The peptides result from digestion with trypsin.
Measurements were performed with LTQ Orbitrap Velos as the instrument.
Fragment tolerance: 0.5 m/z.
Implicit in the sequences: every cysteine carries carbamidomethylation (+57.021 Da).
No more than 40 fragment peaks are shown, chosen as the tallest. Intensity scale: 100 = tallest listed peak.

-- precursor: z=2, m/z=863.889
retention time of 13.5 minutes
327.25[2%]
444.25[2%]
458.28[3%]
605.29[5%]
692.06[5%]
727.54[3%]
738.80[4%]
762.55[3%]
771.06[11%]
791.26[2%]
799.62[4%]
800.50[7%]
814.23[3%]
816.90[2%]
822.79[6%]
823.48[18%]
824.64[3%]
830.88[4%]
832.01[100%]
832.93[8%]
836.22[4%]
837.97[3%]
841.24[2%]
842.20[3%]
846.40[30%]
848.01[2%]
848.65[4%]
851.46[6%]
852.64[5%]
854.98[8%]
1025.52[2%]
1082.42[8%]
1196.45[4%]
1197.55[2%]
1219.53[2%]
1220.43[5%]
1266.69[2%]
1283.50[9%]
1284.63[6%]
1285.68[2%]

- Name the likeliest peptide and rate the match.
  {"SVSAVSNGSSM(ox)VM(ox)HSSK": "almost certain"}

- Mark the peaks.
  b4-H2O = 327.25, b5 = 444.25, y4 = 458.28, y5 = 605.29, y14++ = 727.54, y15++ = 771.06, y7 = 851.46, precursor-H2O++ = 854.98, y9 = 1025.52, y10 = 1082.42, y11 = 1196.45, y11 isotope = 1197.55, y12 = 1283.50, y12 isotope = 1284.63

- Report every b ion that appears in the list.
  b5.

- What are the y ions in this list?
  y4, y5, y7, y9, y10, y11, y12, y14 and y15.